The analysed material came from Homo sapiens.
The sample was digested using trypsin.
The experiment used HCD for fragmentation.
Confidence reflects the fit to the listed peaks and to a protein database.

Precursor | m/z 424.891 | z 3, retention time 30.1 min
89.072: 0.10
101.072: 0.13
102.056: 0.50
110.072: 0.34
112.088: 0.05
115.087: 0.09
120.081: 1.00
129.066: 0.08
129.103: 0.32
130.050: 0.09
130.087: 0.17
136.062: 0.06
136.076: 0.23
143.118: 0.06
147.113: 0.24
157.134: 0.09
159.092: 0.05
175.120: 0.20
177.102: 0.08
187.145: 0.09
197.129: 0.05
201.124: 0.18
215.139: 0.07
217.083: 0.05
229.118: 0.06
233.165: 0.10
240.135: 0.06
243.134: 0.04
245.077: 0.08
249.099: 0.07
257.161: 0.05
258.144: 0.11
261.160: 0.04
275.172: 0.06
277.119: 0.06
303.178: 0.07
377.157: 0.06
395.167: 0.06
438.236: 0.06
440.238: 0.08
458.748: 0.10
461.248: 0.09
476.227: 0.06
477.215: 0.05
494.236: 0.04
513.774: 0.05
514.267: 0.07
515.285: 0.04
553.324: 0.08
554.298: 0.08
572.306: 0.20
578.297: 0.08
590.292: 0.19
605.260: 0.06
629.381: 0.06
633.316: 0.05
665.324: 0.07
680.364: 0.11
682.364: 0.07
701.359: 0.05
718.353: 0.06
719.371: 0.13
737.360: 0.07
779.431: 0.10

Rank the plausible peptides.
VEQHVELYQK [very high]

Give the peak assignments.
- y1, 147.113
- y2, 275.172
- y3, 438.236
- y5, 680.364
- y6, 779.431
- y7(2+), 458.748
- b2, 229.118
- b4, 494.236
- y1-18, 129.103
- y1-17, 130.087
- y2-18, 257.161
- y2-17, 258.144
- y8-18(2+), 513.774
- y8-17(2+), 514.267
- y9-18(2+), 578.297
- b4-18, 476.227
- b4-17, 477.215
- a2, 201.124
- int(EQH-18), 377.157
- int(EQH), 395.167
- Q immonium, 101.072
- E immonium, 102.056
- H immonium, 110.072
- Y immonium, 136.076

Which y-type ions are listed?
y1, y2, y3, y5, y6 and y7.

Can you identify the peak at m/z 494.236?
The peak at m/z 494.236 belongs to b4, i.e. the first 4 residues (VEQH), charge 1+.

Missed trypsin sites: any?
Missed cleavages: none.